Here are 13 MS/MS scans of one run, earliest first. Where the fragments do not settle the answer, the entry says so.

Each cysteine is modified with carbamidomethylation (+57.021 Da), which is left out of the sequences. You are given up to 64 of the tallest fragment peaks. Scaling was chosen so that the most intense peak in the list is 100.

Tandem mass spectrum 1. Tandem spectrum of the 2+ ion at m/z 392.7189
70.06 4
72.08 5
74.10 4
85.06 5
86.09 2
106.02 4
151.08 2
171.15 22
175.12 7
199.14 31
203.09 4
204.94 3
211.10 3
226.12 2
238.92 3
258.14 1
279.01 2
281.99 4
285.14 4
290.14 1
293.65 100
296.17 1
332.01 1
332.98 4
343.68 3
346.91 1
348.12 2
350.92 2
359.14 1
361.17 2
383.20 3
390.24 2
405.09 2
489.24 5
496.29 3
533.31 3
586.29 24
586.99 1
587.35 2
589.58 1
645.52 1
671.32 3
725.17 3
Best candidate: VVPQADR
Chance of being right: 50%
Alternatives: nothing close
Measured neutral mass: 783.423 Da
What each peak is:
mz,ion
70.06,immonium P
72.08,immonium V
171.15,a2
175.12,y1
199.14,b2
285.14,y5-NH3²⁺
290.14,y2
293.65,y5²⁺
489.24,y4
586.29,y5

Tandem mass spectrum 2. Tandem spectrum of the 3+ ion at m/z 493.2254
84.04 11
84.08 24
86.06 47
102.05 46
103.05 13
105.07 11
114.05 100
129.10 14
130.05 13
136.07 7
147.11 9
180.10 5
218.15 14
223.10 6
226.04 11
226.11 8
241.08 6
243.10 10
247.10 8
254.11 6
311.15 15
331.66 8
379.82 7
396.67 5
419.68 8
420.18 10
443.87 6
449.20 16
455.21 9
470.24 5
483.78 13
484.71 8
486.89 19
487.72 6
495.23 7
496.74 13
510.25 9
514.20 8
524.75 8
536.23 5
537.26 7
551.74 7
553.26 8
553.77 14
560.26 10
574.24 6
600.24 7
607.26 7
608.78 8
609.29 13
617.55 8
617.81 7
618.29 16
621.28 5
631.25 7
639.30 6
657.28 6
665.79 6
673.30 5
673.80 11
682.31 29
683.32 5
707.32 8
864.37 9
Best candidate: unidentified
Measured neutral mass: 1476.654 Da

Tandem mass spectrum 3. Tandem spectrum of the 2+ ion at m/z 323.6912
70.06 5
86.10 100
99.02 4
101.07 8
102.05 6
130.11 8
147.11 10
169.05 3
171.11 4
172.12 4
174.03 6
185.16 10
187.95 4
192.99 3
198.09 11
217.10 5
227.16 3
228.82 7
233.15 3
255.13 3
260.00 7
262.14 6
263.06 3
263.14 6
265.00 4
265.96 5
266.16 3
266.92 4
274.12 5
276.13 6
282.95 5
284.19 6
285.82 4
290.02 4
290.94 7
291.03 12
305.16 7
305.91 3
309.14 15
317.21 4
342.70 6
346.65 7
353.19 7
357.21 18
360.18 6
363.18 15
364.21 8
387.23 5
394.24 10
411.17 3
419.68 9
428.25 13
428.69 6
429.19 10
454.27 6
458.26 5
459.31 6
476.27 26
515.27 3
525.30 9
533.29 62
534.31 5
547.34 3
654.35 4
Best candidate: not identified
Measured neutral mass: 645.368 Da

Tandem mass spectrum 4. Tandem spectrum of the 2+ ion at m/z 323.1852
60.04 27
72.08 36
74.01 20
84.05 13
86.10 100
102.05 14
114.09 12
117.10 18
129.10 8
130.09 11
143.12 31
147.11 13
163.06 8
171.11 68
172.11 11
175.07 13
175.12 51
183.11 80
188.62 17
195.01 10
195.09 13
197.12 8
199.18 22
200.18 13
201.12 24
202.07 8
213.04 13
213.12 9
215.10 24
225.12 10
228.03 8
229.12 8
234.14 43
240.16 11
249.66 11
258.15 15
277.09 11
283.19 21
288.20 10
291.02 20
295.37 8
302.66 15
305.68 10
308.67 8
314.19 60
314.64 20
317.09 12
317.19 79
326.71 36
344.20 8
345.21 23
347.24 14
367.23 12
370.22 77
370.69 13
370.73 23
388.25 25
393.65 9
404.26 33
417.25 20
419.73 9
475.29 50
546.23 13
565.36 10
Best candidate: not identified
Measured neutral mass: 644.356 Da

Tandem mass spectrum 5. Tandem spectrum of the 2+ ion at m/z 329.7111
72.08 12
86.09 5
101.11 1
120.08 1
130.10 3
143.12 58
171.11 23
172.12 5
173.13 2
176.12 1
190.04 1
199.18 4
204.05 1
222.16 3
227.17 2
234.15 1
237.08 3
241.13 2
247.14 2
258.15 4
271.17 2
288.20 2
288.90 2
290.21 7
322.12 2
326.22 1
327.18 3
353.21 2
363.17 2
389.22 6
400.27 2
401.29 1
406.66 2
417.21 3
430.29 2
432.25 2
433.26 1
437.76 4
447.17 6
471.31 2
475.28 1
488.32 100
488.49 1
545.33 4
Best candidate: no peptide assigned
Measured neutral mass: 657.408 Da

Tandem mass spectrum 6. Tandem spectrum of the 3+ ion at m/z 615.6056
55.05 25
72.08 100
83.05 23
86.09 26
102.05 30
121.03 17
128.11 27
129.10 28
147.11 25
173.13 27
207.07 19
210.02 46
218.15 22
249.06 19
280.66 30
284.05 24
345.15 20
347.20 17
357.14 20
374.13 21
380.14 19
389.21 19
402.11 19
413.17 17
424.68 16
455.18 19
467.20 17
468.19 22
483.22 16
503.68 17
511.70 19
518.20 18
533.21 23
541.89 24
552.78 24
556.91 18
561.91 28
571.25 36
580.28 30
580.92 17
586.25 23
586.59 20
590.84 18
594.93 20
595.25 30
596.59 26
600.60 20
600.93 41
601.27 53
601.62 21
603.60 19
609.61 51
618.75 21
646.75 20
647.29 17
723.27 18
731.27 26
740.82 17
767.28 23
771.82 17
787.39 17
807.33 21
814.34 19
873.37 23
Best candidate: no peptide assigned
Measured neutral mass: 1843.795 Da

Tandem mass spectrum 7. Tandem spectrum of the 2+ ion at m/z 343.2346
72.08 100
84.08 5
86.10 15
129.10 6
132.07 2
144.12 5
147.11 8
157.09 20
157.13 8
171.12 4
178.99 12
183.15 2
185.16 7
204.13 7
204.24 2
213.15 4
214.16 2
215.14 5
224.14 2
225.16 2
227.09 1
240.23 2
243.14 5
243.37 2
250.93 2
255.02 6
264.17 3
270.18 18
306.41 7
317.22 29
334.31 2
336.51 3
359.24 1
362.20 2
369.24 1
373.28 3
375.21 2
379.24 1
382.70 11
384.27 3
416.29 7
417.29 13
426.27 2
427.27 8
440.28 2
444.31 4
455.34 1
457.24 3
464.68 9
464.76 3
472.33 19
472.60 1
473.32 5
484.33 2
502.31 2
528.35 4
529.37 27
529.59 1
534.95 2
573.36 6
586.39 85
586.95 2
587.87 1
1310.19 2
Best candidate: VGLVIGK
Chance of being right: 70%
Alternatives: nothing close
Measured neutral mass: 684.455 Da
What each peak is:
mz,ion
72.08,immonium V
84.08,immonium K-NH3
86.10,immonium L/I
129.10,a2
147.11,y1
157.09,b2
204.13,y2
270.18,b3
317.22,y3
416.29,y4
529.37,y5
586.39,y6

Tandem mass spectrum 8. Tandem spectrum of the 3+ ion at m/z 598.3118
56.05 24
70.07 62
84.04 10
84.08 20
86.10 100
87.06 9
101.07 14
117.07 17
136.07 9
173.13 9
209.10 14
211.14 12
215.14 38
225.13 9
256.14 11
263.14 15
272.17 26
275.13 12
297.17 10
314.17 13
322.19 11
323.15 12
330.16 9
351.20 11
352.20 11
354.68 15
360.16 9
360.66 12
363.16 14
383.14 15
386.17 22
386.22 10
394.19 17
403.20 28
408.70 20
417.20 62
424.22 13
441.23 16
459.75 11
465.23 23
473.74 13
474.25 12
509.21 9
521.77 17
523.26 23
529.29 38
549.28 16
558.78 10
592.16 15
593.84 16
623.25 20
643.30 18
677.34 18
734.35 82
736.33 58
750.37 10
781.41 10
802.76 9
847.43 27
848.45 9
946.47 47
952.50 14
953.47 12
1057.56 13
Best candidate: not identified
Measured neutral mass: 1791.914 Da

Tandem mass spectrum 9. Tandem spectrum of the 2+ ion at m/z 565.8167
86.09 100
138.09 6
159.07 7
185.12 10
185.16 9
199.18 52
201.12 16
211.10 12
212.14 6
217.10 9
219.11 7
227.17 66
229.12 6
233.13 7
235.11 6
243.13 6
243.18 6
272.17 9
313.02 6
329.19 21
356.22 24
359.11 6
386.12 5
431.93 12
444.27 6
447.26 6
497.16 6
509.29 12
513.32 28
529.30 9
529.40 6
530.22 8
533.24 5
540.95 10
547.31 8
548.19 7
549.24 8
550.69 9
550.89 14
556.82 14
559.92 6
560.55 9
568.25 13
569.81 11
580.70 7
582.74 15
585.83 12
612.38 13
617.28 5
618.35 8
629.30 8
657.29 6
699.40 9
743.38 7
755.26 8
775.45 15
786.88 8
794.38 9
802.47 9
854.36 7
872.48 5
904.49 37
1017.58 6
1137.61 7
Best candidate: no peptide assigned
Measured neutral mass: 1129.619 Da

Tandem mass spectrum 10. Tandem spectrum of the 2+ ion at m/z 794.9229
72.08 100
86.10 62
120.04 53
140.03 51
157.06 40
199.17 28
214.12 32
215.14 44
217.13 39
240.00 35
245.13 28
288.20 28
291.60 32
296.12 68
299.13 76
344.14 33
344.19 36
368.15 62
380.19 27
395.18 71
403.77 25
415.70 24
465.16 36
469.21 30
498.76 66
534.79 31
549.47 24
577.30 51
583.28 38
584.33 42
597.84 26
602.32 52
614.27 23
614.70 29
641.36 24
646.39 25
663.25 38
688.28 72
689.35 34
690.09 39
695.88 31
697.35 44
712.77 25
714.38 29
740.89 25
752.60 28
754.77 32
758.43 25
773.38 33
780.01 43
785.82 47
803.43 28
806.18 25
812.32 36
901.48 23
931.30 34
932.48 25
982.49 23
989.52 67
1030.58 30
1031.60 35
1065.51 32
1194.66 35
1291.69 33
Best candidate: unassigned
Measured neutral mass: 1587.831 Da

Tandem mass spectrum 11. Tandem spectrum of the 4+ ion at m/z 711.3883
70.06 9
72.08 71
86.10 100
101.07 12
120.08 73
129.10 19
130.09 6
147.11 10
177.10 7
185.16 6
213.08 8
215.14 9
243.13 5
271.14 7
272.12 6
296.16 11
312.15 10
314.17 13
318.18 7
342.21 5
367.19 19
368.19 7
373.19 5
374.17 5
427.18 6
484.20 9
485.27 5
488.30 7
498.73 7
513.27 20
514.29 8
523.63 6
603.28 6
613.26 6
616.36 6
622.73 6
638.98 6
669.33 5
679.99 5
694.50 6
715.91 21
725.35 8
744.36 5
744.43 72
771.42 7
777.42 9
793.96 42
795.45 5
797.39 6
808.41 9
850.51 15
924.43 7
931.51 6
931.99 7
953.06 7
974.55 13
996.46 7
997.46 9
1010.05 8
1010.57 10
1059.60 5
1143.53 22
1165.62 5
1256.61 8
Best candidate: not identified
Measured neutral mass: 2841.524 Da

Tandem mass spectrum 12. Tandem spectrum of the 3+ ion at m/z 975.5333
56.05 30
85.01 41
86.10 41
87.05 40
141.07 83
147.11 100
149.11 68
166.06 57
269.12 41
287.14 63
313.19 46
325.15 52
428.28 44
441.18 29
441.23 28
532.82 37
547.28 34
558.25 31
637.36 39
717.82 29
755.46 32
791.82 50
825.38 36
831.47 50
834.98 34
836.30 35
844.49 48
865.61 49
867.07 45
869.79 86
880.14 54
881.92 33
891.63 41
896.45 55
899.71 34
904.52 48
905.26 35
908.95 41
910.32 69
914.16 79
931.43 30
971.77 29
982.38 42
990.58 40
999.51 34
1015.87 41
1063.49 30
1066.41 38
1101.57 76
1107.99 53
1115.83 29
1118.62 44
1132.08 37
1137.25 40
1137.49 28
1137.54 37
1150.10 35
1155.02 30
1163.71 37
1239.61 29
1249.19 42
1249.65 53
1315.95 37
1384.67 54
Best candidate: unidentified
Measured neutral mass: 2923.578 Da

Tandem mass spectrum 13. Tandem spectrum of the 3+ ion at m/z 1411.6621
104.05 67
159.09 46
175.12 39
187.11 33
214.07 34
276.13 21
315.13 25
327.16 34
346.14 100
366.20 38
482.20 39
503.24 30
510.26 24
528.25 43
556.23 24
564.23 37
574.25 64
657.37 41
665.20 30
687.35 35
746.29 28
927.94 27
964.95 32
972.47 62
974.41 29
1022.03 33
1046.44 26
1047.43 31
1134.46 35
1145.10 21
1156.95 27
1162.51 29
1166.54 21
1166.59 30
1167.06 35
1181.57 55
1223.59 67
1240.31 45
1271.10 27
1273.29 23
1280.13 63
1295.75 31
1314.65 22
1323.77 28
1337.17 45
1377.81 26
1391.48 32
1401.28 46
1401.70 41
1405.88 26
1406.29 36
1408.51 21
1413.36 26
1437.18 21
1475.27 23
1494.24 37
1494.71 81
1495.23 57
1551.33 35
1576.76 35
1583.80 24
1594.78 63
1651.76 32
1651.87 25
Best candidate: MDVIDLEDDSIDAEILNSMAVTNEHFQTALGTSNPSALR
Chance of being right: 90%
Alternatives: nothing close
Modifications: none
Mass error: -5.8 ppm
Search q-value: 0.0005
Measured neutral mass: 4231.964 Da
What each peak is:
mz,ion
175.12,y1
346.14,b3
574.25,b5
657.37,y6
687.35,b6
972.47,y18²⁺
1022.03,y19²⁺
1046.44,b9
1166.59,y22²⁺
1223.59,y23²⁺
1271.10,y24-H2O²⁺
1280.13,y24²⁺
1494.24,y28²⁺

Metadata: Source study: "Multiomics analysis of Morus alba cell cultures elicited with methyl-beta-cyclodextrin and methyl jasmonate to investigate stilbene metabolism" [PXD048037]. Taxon: Morus alba. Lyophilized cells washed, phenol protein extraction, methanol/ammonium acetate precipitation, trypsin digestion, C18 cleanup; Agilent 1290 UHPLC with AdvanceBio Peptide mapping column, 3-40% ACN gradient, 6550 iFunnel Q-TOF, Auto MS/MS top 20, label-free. Conditions of this sample: material: suspension culture cells; extract: total protein, phenol extraction, tryptic digest; treatment: control (unelicited); time: 72 h. Proteolysis: trypsin. MS2 spectra: CID, acquired on 6550 iFunnel Q-TOF LC/MS.